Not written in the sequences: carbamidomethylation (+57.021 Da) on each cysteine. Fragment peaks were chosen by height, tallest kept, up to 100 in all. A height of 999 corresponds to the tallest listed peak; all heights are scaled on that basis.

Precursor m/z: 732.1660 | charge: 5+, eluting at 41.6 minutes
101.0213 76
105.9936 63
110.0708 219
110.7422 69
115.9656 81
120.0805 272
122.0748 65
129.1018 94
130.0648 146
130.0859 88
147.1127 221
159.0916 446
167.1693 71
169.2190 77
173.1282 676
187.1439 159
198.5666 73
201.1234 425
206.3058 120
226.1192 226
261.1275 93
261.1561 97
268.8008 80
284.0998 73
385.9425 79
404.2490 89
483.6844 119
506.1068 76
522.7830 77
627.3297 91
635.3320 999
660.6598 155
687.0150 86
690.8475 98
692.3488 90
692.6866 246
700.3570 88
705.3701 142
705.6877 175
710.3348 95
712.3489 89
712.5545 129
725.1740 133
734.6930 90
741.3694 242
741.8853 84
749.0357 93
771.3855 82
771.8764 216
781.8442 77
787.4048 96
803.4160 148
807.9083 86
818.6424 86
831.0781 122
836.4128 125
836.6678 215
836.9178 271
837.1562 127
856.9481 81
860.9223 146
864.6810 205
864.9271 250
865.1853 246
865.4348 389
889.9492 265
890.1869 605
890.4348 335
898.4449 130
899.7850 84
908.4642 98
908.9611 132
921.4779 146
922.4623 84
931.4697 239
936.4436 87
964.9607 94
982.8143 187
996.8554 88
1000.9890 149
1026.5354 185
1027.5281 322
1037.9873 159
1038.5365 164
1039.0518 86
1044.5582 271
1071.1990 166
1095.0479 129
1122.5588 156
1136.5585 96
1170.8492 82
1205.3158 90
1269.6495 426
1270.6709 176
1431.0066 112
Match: VTLFLHNNEVFHEPHIADSWPQLQDHFSAVK isolated at M+1, 65% or VTLFLHN[Deamidated]NEVFHEPHIADSWPQLQDHFSAVK, 10% or VTLFLHNN[Deamidated]EVFHEPHIADSWPQLQDHFSAVK, 10%
Protein: Multifunctional procollagen lysine hydroxylase and glycosyltransferase LH3 (PLOD3, O60568)
Species: Homo sapiens
Measured neutral mass: 3655.794 Da (M+1 peak)
What each peak is under the best match: imm. H (110.07), imm. F (120.08), y_1-18 (129.10), y_1-17 (130.09), y_1 (147.11), imm. W (159.09), a_2 (173.13), b_2 (201.12), y_4 (404.25), y_9^2 (522.78), y_11^2 (635.33), y_18^3 (692.69), b_18^3 (705.37), y_13^2 (771.88), y_7 (803.42), y_15^2 (864.93), y_15^2+i (865.43), y_16^2 (921.48), b_8-17 (922.46), y_8 (931.47), y_9-18 (1026.54), y_9-17 (1027.53), y_18^2 (1038.54), y_9 (1044.56), y_11 (1269.65)

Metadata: Source organism: Homo sapiens. The proteins underwent trypsin digestion. Note that fragmentation was by HCD.